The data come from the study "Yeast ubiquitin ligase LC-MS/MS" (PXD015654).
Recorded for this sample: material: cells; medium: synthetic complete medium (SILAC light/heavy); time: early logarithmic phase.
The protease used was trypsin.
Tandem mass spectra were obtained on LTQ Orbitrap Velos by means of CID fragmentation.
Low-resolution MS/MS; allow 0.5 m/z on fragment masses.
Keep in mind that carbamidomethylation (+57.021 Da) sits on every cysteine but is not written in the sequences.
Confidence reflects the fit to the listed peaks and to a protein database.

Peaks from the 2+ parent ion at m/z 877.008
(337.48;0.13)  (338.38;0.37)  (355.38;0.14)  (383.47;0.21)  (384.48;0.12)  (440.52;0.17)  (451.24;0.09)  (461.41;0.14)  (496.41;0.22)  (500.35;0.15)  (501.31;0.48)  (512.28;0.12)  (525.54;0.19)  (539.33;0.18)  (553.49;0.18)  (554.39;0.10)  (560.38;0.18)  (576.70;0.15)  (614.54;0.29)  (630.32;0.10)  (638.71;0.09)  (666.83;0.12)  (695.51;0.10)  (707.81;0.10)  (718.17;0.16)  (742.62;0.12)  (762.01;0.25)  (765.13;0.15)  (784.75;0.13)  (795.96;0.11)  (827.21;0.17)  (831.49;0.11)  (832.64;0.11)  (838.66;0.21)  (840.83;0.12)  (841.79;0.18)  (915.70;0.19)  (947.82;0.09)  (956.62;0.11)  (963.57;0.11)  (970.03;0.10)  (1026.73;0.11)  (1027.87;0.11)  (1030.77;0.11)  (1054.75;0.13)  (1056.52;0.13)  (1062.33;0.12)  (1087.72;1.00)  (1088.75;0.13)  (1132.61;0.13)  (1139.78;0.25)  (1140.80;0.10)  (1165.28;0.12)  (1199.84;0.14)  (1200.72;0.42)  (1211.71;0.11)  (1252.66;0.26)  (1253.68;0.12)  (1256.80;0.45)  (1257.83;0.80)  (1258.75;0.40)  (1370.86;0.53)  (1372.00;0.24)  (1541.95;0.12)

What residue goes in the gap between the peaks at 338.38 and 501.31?
gap=162.93; residue=tyrosine (Y); residue mass=163.06

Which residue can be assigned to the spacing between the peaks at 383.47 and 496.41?
Peak-to-peak difference 112.94; matches leucine or isoleucine (L/I), residue mass 113.08.

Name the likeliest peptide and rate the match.
VIGIIGLGDMGLLYANK(+6) (prob. 0.99)

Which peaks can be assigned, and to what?
1087.72 = y10+ | 1257.83 = y12+ | 1370.86 = y13+ | 501.31 = y4+ | 1200.72 = y11+ | 1258.75 = y12+ M+1 | 338.38 = y3+ | 614.54 = y5+ | 1139.78 = b12+ | 1372.00 = y13+ M+1 | 496.41 = b5+ | 838.66 = b9+ | 383.47 = b4+ | 525.54 = a6+ | 915.70 = y8+ | 553.49 = b6+ | 355.38 = a4+ | 1088.75 = y10+ M+1 | 742.62 = y14++ | 1030.77 = y9+ | 1026.73 = b11+ | 1140.80 = b12+ M+1

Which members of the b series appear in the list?
b4, b5, b6, b9, b11 and b12.

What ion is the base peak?
For m/z 1087.72, the assignment is y10+: the last 10 residues (GDMGLLYANK), charge 1+.

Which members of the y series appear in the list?
y3, y4, y5, y8, y9, y10, y11, y12, y13 and y14.

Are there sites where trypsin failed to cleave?
No site was missed.